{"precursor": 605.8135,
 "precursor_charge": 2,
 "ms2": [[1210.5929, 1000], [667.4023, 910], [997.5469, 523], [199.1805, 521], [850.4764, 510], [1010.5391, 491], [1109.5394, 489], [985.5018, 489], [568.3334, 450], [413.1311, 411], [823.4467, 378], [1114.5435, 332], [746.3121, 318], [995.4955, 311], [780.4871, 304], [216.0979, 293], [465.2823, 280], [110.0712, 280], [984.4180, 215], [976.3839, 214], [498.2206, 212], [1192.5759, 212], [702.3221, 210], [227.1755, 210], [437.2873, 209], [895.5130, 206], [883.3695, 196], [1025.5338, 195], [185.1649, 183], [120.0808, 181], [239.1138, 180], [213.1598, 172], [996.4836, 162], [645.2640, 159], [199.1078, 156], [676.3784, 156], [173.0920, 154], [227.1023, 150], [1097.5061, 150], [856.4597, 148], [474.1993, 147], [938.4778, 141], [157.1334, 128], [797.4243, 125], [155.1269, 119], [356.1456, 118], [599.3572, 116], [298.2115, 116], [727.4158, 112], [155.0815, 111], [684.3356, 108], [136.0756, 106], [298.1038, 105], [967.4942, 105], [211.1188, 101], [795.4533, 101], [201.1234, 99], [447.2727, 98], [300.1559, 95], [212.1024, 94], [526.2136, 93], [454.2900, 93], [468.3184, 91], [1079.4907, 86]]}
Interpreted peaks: 155.1269 -> y1, 454.2900 -> y3, 568.3334 -> y4, 667.4023 -> y5, 780.4871 -> y6, 895.5130 -> y7, 1010.5391 -> y8, 298.1038 -> b3-H2O, 413.1311 -> b4-H2O, 526.2136 -> b5-H2O, 173.0920 -> a2
Proposed sequence: EADDIVNWLK[+8.0142] [firm, 99%]
PTMs: a heavy SILAC label on K10
Precursor mass error: +0.3 ppm
Intensity explained: 22%
Cleavages seen: 7 of 9
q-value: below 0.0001
From protein: Protein disulfide-isomerase (P4HB, P07237)
Residues: 121-130
Measured neutral mass: 1209.612 Da
Residues the ladder does not order: E1-A2, W8-L9

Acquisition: Species of origin: Homo sapiens. Jurkat-PD-1-OST cells mixed with SILAC heavy (Lys8/Arg10) Raji cells plus SEE, lysed in n-dodecyl-β-maltoside, Strep-Tactin affinity purification, trypsin digestion; Orbitrap Fusion Lumos HCD data-dependent acquisition. Recorded for this sample: strain: Jurkat T cells with heavy-labelled Raji B cells; material: PD-1-OST affinity-purified complexes from cell lysate; extract: Strep-Tactin affinity purification. Proteolysis was carried out with trypsin. Spectra were acquired on Orbitrap Fusion Lumos. Note that fragments of known charge are reported as if singly charged.